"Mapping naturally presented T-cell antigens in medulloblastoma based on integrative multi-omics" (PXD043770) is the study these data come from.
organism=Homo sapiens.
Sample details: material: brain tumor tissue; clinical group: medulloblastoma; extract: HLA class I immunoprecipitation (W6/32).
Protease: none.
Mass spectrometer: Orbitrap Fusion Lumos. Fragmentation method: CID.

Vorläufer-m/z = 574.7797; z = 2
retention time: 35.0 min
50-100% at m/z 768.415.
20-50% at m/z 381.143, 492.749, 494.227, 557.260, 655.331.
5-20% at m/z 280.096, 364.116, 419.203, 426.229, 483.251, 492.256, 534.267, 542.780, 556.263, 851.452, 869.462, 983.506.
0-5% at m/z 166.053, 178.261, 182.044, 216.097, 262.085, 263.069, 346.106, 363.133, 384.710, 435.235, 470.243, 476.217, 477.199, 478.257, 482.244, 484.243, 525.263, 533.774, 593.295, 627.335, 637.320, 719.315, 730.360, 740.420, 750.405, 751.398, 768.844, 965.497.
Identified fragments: 166.053 y1 +M[+15.9949], 280.096 y2 +N, 381.143 y3 +T, 494.227 y4 +I, 593.295 y5 +V, 730.360 y6 +H, 419.203 b3 +RFD, 556.263 b4 +H, 655.331 b5 +V, 768.415 b6 +I, 384.710 b6 2+, 869.462 b7 +T, 435.235 b7 2+, 983.506 b8 +N, 492.256 b8 2+, 216.097 y2-CH4SO, 262.085 y2-H2O, 263.069 y2-NH3, 363.133 y3-H2O, 364.116 y3-NH3, 476.217 y4-H2O, 477.199 y4-NH3, 637.320 b5-H2O, 750.405 b6-H2O, 851.452 b7-H2O, 426.229 b7-H2O 2+, 965.497 b8-H2O, 483.251 b8-H2O 2+, 627.335 a5, 740.420 a6, 542.780 precursor-CH4SO 2+
Top candidate: RFDHVITNM[+15.9949] [secure, 99%]
Formula: C49H77N15O15S | Theoretical neutral mass: 1147.5444 Da | Precursor mass error: +0.4 ppm | Matched intensity: 84% | Backbone bonds with an ion: 6 of 8 | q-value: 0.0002